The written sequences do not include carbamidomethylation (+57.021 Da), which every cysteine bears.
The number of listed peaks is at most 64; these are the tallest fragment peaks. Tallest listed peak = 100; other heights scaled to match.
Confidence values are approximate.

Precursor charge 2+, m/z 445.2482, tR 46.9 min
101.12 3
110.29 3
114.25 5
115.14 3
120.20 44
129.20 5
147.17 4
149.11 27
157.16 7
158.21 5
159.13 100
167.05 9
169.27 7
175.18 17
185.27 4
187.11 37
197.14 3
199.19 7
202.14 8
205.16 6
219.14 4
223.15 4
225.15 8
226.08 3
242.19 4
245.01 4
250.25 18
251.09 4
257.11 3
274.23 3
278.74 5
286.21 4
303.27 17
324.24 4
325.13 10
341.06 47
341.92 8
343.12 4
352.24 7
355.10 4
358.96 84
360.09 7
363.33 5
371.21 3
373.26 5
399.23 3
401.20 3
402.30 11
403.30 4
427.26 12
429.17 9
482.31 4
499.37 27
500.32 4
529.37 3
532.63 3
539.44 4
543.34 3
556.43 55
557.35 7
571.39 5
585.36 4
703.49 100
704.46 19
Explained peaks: y(1) 175.18, y(3) 303.27, y(4) 402.30, y(5) 499.37, y(5)++ 250.25, y(6) 556.43, y(7) 703.49, b(2) 187.11, y(1)-H2O 157.16, y(3)-NH3 286.21, y(5)-NH3 482.31, b(4)-H2O 373.26, a(2) 159.13, immonium F 120.20, y(4) M+1 403.30, y(5) M+1 500.32, y(6) M+1 557.35, y(7) M+1 704.46
What it could be: {"SVFGPVGAR": 0.99}
PTMs: none; Mass error: +0.1 ppm; Intensity explained: 56%; Backbone bonds with an ion: 6 of 8; Neutral mass: 888.482 Da

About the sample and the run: Digestion protease: trypsin. MS2 fragmentation method: HCD. Fragment tolerance: 0.5 m/z.